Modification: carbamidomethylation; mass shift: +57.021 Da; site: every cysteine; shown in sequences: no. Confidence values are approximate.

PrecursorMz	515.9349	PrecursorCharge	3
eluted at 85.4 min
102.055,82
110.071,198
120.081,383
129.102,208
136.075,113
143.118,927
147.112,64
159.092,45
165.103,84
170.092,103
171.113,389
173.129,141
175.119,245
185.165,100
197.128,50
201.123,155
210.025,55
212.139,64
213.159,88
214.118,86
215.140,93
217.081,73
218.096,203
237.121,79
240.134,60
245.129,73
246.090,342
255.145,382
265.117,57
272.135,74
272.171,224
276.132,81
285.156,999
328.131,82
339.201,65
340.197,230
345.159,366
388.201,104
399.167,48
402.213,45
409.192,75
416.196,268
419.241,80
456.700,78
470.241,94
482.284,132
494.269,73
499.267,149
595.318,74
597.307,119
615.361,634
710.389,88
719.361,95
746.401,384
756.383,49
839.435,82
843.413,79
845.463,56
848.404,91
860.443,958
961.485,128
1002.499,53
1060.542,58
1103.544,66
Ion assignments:
ion	m/z
y1	175.12
y4	482.28
y5	597.31
y6	710.39
y7	839.44
y8	1002.50
y9	1103.54
b2	201.12
a2	173.13
Imm-E	102.06
Imm-H	110.07
Imm-Y	136.08
Hits: {"LSEITYELDGIHR": 0.90}
Molecular formula: C68H108N18O23 | Calculated monoisotopic mass: 1544.7835 Da | Precursor error: -0.4 ppm | Bond coverage: 8 of 12 | From protein: BAG family molecular chaperone regulator 1 (DPMN_031528, A0A9D4M2P3) | Precursor neutral mass: 1544.783 Da | Order not fixed by the main ion series: L1-S2, E3-I4, G10-H12

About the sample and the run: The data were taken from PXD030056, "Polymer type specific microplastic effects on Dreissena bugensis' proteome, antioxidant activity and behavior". The analysed material came from Dreissena rostriformis bugensis. Quagga mussels (Dreissena bugensis) were exposed for nine days to microplastic particles of polyamide, polyethylene terephthalate, polystyrene or polylactic acid, or to ground mussel shell as a natural particle control. Behaviour, antioxidant enzyme activity and the digestive gland proteome were compared between exposure groups. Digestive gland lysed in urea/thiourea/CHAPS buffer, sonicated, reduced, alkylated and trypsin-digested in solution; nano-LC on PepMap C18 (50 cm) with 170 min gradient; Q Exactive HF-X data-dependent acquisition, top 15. Digestion: trypsin. The measurements were made on Q Exactive HF-X.